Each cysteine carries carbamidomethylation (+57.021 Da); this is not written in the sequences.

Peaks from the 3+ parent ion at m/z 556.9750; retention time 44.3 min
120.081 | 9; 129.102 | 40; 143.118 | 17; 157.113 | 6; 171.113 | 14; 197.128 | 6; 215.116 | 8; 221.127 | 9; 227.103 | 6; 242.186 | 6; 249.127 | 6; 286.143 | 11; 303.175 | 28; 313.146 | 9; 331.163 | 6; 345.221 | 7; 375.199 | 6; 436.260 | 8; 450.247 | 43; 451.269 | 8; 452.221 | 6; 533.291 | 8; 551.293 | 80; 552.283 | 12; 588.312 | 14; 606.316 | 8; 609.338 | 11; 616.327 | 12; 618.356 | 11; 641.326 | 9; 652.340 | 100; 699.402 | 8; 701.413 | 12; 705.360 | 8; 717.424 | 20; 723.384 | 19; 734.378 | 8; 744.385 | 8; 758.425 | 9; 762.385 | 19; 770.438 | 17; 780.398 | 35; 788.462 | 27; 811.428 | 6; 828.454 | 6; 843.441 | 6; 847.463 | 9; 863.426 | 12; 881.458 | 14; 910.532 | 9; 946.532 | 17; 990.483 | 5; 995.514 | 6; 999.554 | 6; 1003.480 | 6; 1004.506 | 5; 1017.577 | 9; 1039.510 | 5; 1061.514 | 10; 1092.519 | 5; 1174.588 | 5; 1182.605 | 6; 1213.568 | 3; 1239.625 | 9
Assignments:
303.175 y3 +AGR
450.247 y4 +F
551.293 y5 +T
652.340 y6 +T
723.384 y7 +A
780.398 y8 +G
881.458 y9 +T
1039.510 y11 +SA
171.113 b2 +AV
717.424 b7
788.462 b8 +A
946.532 b10 +TG
1017.577 b11 +A
215.116 y2-NH3
533.291 y5-H2O
705.360 y7-H2O
762.385 y8-H2O
863.426 y9-H2O
1239.625 y13-H2O
436.260 b9-H2O^2
999.554 b11-H2O
143.118 a2
242.186 internal LK
331.163 internal ASAT
120.081 imm. F
First choice: AVLKFASATGATTFAGR - 99%
Modified residues: none
Chemical formula: C75H121N21O22
Monoisotopic mass: 1667.8995 Da
Precursor mass error: +2.2 ppm
Matched intensity: 61%
Bond coverage: 10 of 16
Measured neutral mass: 1667.903 Da

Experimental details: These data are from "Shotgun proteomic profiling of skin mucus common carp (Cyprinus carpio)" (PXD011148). Species of origin: Cyprinus carpio. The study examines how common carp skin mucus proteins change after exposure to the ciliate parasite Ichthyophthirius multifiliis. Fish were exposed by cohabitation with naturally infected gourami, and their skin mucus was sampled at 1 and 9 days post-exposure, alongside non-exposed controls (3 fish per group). Conditions of this sample: material: skin mucus; treatment: Ichthyophthirius multifiliis exposure by cohabitation; time: 9 days post-exposure; group: exposed 9 days. Enzymatic digestion was performed using trypsin. Which instrument? TripleTOF 5600.